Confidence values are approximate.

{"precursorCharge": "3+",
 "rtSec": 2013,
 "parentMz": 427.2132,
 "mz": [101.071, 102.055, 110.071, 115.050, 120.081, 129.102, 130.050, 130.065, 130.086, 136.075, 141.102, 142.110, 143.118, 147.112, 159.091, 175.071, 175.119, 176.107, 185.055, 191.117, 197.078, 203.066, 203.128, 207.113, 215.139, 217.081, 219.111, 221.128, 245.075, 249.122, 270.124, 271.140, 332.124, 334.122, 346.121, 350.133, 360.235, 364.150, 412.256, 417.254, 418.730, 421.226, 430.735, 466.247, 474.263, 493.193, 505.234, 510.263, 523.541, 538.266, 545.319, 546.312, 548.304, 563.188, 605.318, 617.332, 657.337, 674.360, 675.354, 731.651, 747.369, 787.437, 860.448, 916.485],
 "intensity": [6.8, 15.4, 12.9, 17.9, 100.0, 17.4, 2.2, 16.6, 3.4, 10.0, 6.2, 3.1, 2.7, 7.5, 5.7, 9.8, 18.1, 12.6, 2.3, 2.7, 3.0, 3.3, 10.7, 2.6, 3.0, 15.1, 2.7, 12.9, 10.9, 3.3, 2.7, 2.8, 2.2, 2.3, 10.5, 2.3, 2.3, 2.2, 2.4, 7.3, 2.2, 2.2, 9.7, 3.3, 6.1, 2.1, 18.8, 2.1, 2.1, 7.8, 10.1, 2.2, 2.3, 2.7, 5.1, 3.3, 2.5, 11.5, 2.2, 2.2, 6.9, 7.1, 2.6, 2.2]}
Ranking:
1) FTDELEQK[+114.0429]R (prob. 0.99)
Chemical formula: C54H86N16O20; Theoretical neutral mass: 1278.6204 Da; Mass error: -2.1 ppm; Intensity explained: 43%; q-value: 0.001; Protein match: tRNA selenocysteine 1-associated protein 1 (Trnau1ap, Q80VC6); Residues: 144-152; Protein's organism: Mus musculus; Measured neutral mass: 1278.618 Da
Identified fragments:
y1+ 175.119
y2+ 417.254
y3+ 545.319
y4+ 674.360
y5+ 787.437
y6+ 916.485
b2+ 249.122
b3+ 364.150
b4+ 493.193
y4-NH3+ 657.337
a2+ 221.128
int(TDE) 346.121
immonium Q 101.071
immonium E 102.055
immonium F 120.081

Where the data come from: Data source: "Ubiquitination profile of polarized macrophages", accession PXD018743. Sample origin: Mus musculus. Sample conditions: material: macrophages; treatment: vehicle (PBS); extract: K-ε-GG ubiquitin remnant peptide enrichment. Cleavage enzyme: trypsin. Note that the data were acquired on Q Exactive with HCD fragmentation.